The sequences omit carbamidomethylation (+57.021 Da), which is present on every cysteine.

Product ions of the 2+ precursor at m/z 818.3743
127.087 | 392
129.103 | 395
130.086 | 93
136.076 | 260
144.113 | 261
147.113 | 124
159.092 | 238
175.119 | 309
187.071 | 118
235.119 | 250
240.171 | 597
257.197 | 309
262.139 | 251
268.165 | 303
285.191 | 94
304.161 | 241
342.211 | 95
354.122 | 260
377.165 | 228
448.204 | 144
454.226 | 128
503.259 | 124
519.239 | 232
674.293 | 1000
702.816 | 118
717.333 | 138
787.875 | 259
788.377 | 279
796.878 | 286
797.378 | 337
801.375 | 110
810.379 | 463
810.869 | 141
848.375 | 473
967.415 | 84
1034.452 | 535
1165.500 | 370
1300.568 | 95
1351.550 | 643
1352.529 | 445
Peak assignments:
129.103  y1-H2O
130.086  y1-NH3
144.113  a1
147.113  y1
159.092  W immonium
187.071  int(GE)
257.197  a2
262.139  y2
268.165  b2-NH3
285.191  b2
342.211  b3
377.165  y3
448.204  y4
454.226  b4-NH3
519.239  y5
788.377  b6
848.375  y8
1034.452  y9
1165.500  y10
1351.550  y12
Ranked matches:
#1 [Carbamyl]-KLGEMWNNTAADDK [confident]
PTMs: carbamylation on the N-terminus
Calculated monoisotopic mass: 1634.7359 Da
Precursor mass error: -1.1 ppm
Measured neutral mass: 1634.734 Da

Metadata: The sample is from Homo sapiens. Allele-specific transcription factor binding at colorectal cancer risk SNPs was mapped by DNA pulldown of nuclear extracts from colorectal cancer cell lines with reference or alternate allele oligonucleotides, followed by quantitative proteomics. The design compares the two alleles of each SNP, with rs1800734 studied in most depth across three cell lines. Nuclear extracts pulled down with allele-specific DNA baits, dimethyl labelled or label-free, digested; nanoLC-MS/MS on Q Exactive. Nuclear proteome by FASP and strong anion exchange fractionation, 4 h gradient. Sample conditions: strain: LoVo. The proteins had been digested by trypsin. Precursors were fragmented using HCD.